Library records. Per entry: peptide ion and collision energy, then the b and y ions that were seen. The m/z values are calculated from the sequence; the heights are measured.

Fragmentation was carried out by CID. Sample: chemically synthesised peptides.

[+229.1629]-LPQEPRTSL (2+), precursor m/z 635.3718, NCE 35
343.2543	41	b_1+
440.3070	1	b_2+
464.2484	2	y_8++
476.2827	7	y_4+
526.3085	2	b_7++
568.3656	6	b_3+
569.8245	8	b_8++
573.3355	100	y_5+
697.4082	89	b_4+
702.3781	2	y_6+
830.4366	1	y_7+
927.4894	78	y_8+

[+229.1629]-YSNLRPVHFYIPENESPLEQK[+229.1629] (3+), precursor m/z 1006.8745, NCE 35
376.2757	8	y_1+
393.2336	2	b_1+
422.2605	1	y_5++
432.2505	2	b_5++
480.2656	2	b_2+
504.3343	16	y_2+
530.2978	1	y_7++
594.3085	4	b_3+
598.8405	14	b_8++
633.3769	11	y_3+
651.8406	1	y_9++
672.3747	31	b_9++
700.3669	19	y_10++
707.3926	4	b_4+
746.4610	8	y_4+
753.9064	88	b_10++
756.9090	2	y_11++
810.4484	76	b_11++
843.5137	60	y_5+
858.9748	2	b_12++
863.4937	9	b_5+
923.4961	26	b_13++
930.5458	39	y_6+
980.5176	11	b_14++
1045.0388	41	b_15++
1059.5884	14	y_7+
1078.5649	1	y_16++
1088.5549	21	b_16++
1137.0813	2	b_17++
1156.6155	6	y_17++
1173.6312	19	y_8+
1193.6233	8	b_18++
1196.6737	8	b_8+
1213.1575	1	y_18++
1258.1445	21	b_19++
1270.1790	1	y_19++
1302.6738	5	y_9+
1313.6949	12	y_20++
1322.1738	4	b_20++
1343.7422	4	b_9+
1399.7267	100	y_10+
1506.8055	6	b_10+
1512.8107	6	y_11+
1619.8895	26	b_11+
1675.8740	2	y_12+
1822.9425	1	y_13+

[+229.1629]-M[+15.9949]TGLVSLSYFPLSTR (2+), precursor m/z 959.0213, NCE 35
363.1987	4	y_3+
377.2056	11	b_1+
442.2372	3	y_7++
476.2827	3	y_4+
478.2533	6	b_2+
485.7533	1	y_8++
535.2748	8	b_3+
542.2953	2	y_9++
573.3355	47	y_5+
585.8113	8	y_10++
635.3455	1	y_11++
648.3588	23	b_4+
691.8876	1	y_12++
720.4039	31	y_6+
747.4272	31	b_5+
770.9221	22	y_14++
834.4592	13	b_6+
883.4672	41	y_7+
947.5433	2	b_7+
970.4993	63	y_8+
1034.5753	11	b_8+
1083.5834	29	y_9+
1170.6154	100	y_10+
1197.6387	9	b_9+
1269.6837	56	y_11+
1344.7070	27	b_10+
1382.7678	13	y_12+
1439.7893	33	y_13+
1441.7599	4	b_11+
1540.8369	41	y_14+
1554.8439	3	b_12+
1641.8760	1	b_13+
1742.9236	4	b_14+

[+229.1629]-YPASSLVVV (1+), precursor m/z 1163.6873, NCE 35
393.2336	7	b_1+
561.3234	4	b_3+
648.3555	6	b_4+
735.3875	14	b_5+
771.4611	9	y_8+
848.4716	42	b_6+
947.5400	100	b_7+
1046.6084	100	b_8+

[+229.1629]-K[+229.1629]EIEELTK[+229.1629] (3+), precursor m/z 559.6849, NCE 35
188.6415	3	y_1++
294.2177	7	b_1++
358.7390	80	b_2++
360.2287	2	y_4++
376.2757	23	y_1+
415.2810	31	b_3++
424.7500	2	y_5++
477.3234	54	y_2+
479.8023	100	b_4++
481.2920	10	y_6++
544.3236	82	b_5++
587.4281	9	b_1+
590.4075	35	y_3+
600.8657	29	b_6++
651.3895	19	b_7++
716.4707	7	b_2+
719.4501	36	y_4+
829.5547	3	b_3+
848.4927	26	y_5+
958.5974	5	b_4+
961.5767	20	y_6+
1087.6399	6	b_5+
1090.6193	4	y_7+
1200.7240	4	b_6+
1301.7717	2	b_7+

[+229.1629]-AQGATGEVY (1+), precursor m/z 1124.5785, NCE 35
429.2659	11	b_2+
486.2874	9	b_3+
557.3245	17	b_4+
658.3721	15	b_5+
715.3936	10	b_6+
824.3785	3	y_8+
844.4362	100	b_7+
943.5046	93	b_8+

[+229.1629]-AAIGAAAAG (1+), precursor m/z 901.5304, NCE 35
301.2073	6	b_1+
372.2444	18	b_2+
485.3285	26	b_3+
542.3500	20	b_4+
601.3304	1	y_8+
613.3871	40	b_5+
684.4242	73	b_6+
755.4613	96	b_7+
826.4984	100	b_8+

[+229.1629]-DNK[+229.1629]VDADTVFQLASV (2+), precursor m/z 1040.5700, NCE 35
345.1971	8	b_1+
389.2395	2	y_4+
517.2980	1	y_5+
608.8323	20	b_7++
659.3562	6	b_8++
708.8904	14	b_9++
763.4349	4	y_7+
782.4246	29	b_10++
811.4536	6	y_13++
816.4980	7	b_3+
846.4539	76	b_11++
864.4825	4	y_8+
868.4750	2	y_14++
902.9959	100	b_12++
915.5664	12	b_4+
938.5145	69	b_13++
979.5095	5	y_9+
982.0305	61	b_14++
1030.5934	12	b_5+
1101.6305	4	b_6+
1216.6573	17	b_7+
1317.7051	5	b_8+
1416.7734	13	b_9+
1563.8419	7	b_10+
1691.9005	1	b_11+
1735.9427	7	y_14+

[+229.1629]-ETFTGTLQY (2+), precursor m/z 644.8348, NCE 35
310.1397	33	y_2+
359.2128	10	b_1+
423.2238	17	y_3+
460.2605	6	b_2+
524.2715	4	y_4+
581.2930	12	y_5+
607.3289	42	b_3+
682.3406	21	y_6+
708.3766	19	b_4+
765.3980	8	b_5+
829.4091	4	y_7+
866.4457	100	b_6+
979.5298	98	b_7+
1107.5884	8	b_8+

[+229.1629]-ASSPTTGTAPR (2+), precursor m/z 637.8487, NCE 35
272.1717	18	y_2+
301.2073	40	b_1+
343.2088	10	y_3+
352.1903	2	y_7++
388.2393	38	b_2+
400.7167	4	y_8++
444.2565	8	y_4+
475.2714	58	b_3+
487.7487	4	y_10++
501.2780	16	y_5+
572.3242	16	b_4+
602.3256	26	y_6+
673.3718	28	b_5+
703.3734	8	y_7+
774.4195	18	b_6+
800.4261	100	y_8+
831.4410	16	b_7+
887.4581	38	y_9+
932.4886	38	b_8+
974.4902	84	y_10+
1003.5258	86	b_9+
1100.5785	24	b_10+

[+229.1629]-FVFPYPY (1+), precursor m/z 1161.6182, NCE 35
377.2386	16	b_1+
442.1973	2	y_3+
476.3070	38	b_2+
539.2500	3	y_4+
623.3754	97	b_3+
686.3184	10	y_5+
720.4282	9	b_4+
785.3868	1	y_6+
883.4915	100	b_5+
980.5443	2	b_6+

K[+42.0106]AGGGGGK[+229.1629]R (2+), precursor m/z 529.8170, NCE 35
175.1190	14	y_1+
235.6215	2	b_6++
242.1499	13	b_2+
299.1714	29	b_3+
323.7135	34	y_4++
352.2242	11	y_5++
356.1928	15	b_4+
380.7350	24	y_6++
409.2457	100	y_7++
413.2143	12	b_5+
442.7612	26	b_8++
444.7643	17	y_8++
470.2358	7	b_6+
646.4198	21	y_4+
703.4412	16	y_5+
760.4627	21	y_6+
817.4842	98	y_7+
884.5151	64	b_8+
888.5213	25	y_8+